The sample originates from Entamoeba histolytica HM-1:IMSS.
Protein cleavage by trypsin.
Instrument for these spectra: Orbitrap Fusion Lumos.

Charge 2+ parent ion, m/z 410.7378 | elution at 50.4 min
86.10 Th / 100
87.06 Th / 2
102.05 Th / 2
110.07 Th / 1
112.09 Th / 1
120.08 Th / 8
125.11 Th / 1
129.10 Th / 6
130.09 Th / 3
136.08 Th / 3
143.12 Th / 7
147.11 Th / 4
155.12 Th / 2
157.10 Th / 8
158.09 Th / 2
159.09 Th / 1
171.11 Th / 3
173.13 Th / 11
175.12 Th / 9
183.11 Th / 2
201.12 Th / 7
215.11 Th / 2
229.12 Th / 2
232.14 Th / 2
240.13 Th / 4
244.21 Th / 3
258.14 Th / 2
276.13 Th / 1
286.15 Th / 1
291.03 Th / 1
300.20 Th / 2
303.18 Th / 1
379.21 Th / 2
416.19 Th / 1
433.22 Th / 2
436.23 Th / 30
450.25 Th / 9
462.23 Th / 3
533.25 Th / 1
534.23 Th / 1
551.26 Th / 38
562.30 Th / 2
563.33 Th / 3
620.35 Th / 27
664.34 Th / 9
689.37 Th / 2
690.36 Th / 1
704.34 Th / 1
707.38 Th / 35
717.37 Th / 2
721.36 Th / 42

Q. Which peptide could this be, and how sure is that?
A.
  LSGLFQR (0.99)

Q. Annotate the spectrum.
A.
- immonium L/I, 86.10
- immonium R-NH3, 112.09
- immonium F, 120.08
- internal GL-CO, 143.12
- y1-NH3, 158.09
- internal GL, 171.11
- a2, 173.13
- y1, 175.12
- b2-H2O, 183.11
- b2, 201.12
- b3-H2O, 240.13
- b3, 258.14
- internal FQ, 276.13
- y2-NH3, 286.15
- y2, 303.18
- y3-NH3, 433.22
- y3, 450.25
- y4, 563.33
- y5, 620.35
- y6-H2O, 689.37
- y6-NH3, 690.36
- y6, 707.38

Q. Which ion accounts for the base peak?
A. m/z 86.10 = immonium L/I; the immonium ion of leucine or isoleucine.

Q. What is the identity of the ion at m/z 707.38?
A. The ion at m/z 707.38 is y6, corresponding to the last 6 residues (SGLFQR), charge 1+.